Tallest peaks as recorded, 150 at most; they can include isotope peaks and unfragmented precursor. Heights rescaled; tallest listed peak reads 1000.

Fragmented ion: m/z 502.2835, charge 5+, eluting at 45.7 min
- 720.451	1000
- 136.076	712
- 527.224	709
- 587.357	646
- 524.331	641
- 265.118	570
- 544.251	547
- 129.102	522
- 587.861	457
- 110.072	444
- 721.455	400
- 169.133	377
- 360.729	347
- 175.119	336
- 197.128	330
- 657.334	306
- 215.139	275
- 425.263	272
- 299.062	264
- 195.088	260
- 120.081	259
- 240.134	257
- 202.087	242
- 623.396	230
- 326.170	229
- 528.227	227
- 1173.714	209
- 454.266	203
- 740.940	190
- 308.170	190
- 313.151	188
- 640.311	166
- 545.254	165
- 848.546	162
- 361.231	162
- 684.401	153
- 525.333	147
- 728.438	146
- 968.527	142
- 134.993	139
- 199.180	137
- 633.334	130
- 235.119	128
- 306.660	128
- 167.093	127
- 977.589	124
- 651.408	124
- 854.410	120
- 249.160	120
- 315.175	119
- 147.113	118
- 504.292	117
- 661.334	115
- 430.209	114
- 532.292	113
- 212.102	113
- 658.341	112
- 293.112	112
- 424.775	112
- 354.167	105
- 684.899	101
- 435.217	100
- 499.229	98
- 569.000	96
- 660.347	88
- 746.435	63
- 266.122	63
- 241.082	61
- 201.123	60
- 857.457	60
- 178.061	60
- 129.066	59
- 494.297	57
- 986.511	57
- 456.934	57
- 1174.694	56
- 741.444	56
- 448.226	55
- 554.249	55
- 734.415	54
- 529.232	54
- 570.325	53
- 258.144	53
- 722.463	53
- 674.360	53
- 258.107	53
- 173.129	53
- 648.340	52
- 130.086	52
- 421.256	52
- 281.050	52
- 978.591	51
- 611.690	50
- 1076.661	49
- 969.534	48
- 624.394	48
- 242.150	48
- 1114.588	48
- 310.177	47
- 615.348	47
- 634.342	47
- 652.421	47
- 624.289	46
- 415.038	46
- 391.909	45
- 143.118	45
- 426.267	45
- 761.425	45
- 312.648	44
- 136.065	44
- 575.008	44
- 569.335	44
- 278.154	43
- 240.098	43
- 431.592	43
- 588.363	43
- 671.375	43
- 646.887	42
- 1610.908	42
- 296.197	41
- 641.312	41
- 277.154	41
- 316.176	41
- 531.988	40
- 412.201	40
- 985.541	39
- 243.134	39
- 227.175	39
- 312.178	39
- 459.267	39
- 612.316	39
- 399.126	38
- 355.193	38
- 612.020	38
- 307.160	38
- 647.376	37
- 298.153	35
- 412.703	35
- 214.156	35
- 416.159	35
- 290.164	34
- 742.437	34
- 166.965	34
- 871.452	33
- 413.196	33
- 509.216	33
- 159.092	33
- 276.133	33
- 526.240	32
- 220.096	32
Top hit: KWDNIQELLGHPVEKPVVLHR
Confidence in the match: very high
PTMs: none; Calculated mass: 2506.3809 Da; Protein: Phagosome assembly factor 1 (PHAF1, Q9BSU1); Protein positions: 350-370
Peaks accounted for: 720.451 y6; 527.224 b4-NH3; 587.357 y10++; 524.331 y4; 544.251 b4; 587.861 y10++ isotope; 110.072 Imm-H; 721.455 y6 isotope; 169.133 PV-CO internal; 360.729 y6++; 175.119 y1; 197.128 PV internal; 657.334 b5; 215.139 EL-CO internal; 425.263 y3; 195.088 GH internal; 240.134 EK-H2O internal; 623.396 y5; 326.170 PVE internal; 528.227 b4-NH3 isotope; 1173.714 y10; 454.266 PVEK internal; 740.940 y13++; 308.170 LGH internal; 640.311 b5-NH3; 545.254 b4 isotope; 848.546 y7; 361.231 y6++ isotope; 684.401 y12++; 525.333 y4 isotope; 199.180 LL-CO internal; 235.119 HP internal; 167.093 GH-CO internal; 977.589 y8; 430.209 b3; 658.341 b5 isotope; 424.775 y7++; 684.899 y12++ isotope; 494.297 y13+++; 741.444 y13++ isotope; 529.232 b4-NH3 2nd isotope; 258.144 EK internal; 722.463 y6 2nd isotope; 258.107 QE internal; 421.256 LLGH internal; 978.591 y8 isotope; 1076.661 y9; 624.394 y5 isotope; 242.150 IQ internal; 391.909 y10+++; 426.267 y3 isotope; 575.008 y15+++; 240.098 QE-H2O internal; 588.363 y10++ 2nd isotope; 646.887 y11-H2O++; 296.197 PVV internal; 641.312 b5-NH3 isotope; 531.988 y14+++; 412.201 b3-H2O; 243.134 EL internal; 227.175 LL internal; 312.178 y2; 647.376 y11-NH3++; 298.153 b2-NH3; 214.156 IQ-CO internal; 416.159 WDN internal; 159.092 Imm-W; 526.240 b4-H2O

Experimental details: Sample origin: Homo sapiens. Peptides were fragmented with HCD.